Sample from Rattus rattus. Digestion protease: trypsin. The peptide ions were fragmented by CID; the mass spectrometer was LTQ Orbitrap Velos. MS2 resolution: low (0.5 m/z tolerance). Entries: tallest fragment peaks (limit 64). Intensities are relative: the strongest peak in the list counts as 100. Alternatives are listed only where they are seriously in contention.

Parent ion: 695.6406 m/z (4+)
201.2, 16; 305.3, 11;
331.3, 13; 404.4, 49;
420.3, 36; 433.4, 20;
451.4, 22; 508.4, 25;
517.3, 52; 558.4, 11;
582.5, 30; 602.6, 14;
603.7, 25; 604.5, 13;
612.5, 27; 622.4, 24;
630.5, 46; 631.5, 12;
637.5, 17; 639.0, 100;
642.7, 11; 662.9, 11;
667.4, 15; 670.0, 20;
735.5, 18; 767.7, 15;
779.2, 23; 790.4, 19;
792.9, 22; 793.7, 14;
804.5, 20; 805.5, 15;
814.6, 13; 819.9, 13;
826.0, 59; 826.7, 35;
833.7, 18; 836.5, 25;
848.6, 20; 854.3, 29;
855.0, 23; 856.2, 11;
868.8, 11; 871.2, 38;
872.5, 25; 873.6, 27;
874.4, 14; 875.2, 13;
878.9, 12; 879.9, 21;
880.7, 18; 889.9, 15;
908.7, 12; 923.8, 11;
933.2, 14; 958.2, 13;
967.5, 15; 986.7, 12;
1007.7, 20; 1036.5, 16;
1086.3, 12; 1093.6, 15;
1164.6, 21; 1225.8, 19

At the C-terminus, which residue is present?
The residue is arginine (R).

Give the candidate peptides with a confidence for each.
* (itraq8)-VILHLK(itraq8)EDQTEYLEERR | very strong, 99%

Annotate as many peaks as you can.
b11^3 639.0; b2 517.3; b1 404.4; b3 630.5; y9^2 or b3-H2O 612.5; b8^2 779.2; y6^2 433.4; y10^2 670.0; b4 767.7; a3 602.6; b11^2 958.2; y2 331.3; b3+i 631.5